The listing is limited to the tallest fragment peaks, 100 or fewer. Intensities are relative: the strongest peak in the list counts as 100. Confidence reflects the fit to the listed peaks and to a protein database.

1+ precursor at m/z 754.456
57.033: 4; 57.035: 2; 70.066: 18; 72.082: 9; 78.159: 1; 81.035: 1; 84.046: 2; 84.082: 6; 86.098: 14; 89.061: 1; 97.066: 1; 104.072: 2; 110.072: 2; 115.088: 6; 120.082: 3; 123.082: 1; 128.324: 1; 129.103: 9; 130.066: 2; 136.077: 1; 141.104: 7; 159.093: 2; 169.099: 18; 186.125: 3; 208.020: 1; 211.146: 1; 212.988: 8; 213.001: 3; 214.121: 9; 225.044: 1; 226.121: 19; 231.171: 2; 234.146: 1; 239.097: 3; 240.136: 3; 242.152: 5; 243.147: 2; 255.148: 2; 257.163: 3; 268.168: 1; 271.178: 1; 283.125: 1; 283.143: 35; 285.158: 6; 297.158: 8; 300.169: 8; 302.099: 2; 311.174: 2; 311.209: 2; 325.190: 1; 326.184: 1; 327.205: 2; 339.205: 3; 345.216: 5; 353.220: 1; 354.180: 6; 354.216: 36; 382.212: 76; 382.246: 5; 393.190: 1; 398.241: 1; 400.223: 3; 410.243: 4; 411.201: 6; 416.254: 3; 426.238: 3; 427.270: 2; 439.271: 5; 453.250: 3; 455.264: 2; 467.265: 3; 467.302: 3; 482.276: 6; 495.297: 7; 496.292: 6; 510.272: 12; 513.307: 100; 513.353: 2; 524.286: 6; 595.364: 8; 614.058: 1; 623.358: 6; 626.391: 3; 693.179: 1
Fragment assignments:
y2 +VL	231.17
y4 +GG	345.22
y5 +A	416.25
y6 +P	513.31
y7 +I	626.39
b3 +AGI	242.15
b4 +P	339.21
b5 +A	410.24
b6 +G	467.27
b7 +G	524.29
b8 +V	623.36
y4-H2O	327.21
a4	311.21
a5	382.25
a6	439.27
a7	496.29
a8	595.36
internal GGV	214.12
internal PAG	226.12
internal GIP	268.17
internal PAGG	283.14
internal AGGV	285.16
internal PAGGV	382.21
imm. P	70.07
imm. V	72.08
imm. L/I	86.10
Likeliest peptide: AGIPAGGVL, probability 0.99
Modified residues: none
Calculated monoisotopic mass: 753.4385 Da
Backbone bonds with an ion: 7 of 8
Protein: Neutral amino acid transporter B(0) (SLC1A5, Q15758)
Residues: 429-437
Measured neutral mass: 753.449 Da

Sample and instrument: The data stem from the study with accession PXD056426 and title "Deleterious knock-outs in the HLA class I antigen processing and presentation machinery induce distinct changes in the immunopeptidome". The specimen is from Homo sapiens. HLA-I complexes immunoprecipitated with cross-linked W6/32 antibody from 10^8 cells, C18 desalting, iRT spike-in; Easy-nLC 1200 with 450 mm C18 column, 120 min gradient, Q Exactive HF-X, DDA Top20 and DIA. The sample: strain: HAP1; material: cultured cells; extract: HLA class I immunopeptides (W6/32 immunoprecipitation). Digestion: none; peptides measured without protease treatment. MS/MS fragmentation: HCD.